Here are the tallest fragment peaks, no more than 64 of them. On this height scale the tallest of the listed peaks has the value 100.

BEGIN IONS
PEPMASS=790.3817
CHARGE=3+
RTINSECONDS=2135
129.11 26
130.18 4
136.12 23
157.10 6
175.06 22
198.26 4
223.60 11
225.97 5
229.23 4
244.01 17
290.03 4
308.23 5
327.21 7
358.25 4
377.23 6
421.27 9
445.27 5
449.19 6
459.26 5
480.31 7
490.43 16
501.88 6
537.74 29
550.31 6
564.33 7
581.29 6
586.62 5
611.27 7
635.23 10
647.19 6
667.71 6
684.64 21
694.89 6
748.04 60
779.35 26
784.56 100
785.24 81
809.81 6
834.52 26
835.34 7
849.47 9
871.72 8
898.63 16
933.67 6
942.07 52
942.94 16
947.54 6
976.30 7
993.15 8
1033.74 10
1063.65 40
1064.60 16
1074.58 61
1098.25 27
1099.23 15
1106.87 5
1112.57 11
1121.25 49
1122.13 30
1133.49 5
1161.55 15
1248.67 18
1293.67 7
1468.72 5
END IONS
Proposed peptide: KDGWSQYHFVASSSTIERDR
Confidence: almost certain, 99%
Chemical formula: C103H153N31O34
Bonds covered: 9 of 19
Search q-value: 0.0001
Protein match: Catenin delta-2 (Ctnnd2, O35927)
Position in protein: 1050-1069
Species: Mus musculus
Neutral mass: 2368.123 Da
Residues the ladder does not order: K1-D2, G3-W4, Y7-H8, F9-V10, A11-E17
Fragment annotation:
ion	m/z
immonium Y	136.12
y1-H2O	157.10
y1	175.06
y3 2+	223.60
b2-H2O	225.97
b2 or b4 2+	244.01
y2	290.03
a4	459.26
b8 2+	501.88
y12 2+ or y17-H2O 3+	684.64
b12-H2O 2+	694.89
p-H2O 3+	784.56
y14 2+	834.52
y15 2+	898.63
y16 2+	942.07
y18 2+	1063.65
b19 2+	1098.25
y19 2+ or y10	1121.25
b10	1248.67

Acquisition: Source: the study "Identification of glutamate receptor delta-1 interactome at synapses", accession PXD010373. This one is from Mus musculus. Sample conditions: strain: Swiss; material: brain synaptic membrane fraction; time: postnatal day 15; extract: immunoprecipitation, on-bead tryptic digest. Digestion protease: trypsin. These are HCD spectra acquired on Orbitrap Fusion Lumos. MS2 resolution: low (0.5 m/z tolerance).